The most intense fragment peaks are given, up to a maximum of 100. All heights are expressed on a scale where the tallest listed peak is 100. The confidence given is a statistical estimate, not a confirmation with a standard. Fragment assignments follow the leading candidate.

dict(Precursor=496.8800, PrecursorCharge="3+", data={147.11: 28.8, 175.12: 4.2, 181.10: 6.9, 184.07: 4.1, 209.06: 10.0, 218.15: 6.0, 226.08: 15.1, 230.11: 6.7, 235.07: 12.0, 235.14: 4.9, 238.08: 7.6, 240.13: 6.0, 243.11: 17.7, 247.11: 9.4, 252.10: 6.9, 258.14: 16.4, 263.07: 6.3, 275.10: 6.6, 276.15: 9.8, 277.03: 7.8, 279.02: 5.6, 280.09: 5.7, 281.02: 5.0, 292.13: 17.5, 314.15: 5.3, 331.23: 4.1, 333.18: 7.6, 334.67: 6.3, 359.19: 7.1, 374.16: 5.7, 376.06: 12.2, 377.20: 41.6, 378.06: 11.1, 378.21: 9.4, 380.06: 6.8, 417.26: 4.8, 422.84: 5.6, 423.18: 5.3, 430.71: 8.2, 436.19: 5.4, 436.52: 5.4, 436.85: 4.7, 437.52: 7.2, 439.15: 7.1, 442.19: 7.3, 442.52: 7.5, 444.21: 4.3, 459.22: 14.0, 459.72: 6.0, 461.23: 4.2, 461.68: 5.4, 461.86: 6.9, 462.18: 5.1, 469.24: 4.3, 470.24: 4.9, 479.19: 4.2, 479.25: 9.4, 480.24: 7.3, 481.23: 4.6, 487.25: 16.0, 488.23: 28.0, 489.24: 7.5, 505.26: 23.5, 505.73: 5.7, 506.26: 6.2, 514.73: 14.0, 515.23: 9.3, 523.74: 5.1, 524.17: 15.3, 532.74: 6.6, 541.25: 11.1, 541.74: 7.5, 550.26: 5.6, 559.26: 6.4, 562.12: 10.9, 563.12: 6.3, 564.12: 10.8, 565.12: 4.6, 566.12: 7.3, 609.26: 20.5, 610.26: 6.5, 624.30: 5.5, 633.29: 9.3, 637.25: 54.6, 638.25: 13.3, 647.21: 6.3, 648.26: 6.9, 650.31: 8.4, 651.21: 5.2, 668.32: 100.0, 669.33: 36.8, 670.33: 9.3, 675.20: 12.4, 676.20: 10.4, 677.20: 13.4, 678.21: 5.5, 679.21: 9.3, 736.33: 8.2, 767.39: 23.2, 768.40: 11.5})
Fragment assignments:
147.11: y1
377.20: y3
637.25: y5
258.14: b2
243.11: b4²⁺
459.22: b8-H3PO4²⁺
378.06: y3 M+1
638.25: y5 M+1
Top candidate: KEK[+42.0106]GT[+79.9663]GQ[+0.9840]YPN[+0.9840]DK, about even; or K[+42.0106]EKGT[+79.9663]GQ[+0.9840]YPN[+0.9840]DK, less likely
The peaks do not settle the modification site.
Measured neutral mass: 1487.618 Da

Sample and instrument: Sample conditions: extract: in-gel trypsin digest. The mass spectrometer used for acquisition was Q Exactive. Fragment tolerance: 0.5 m/z.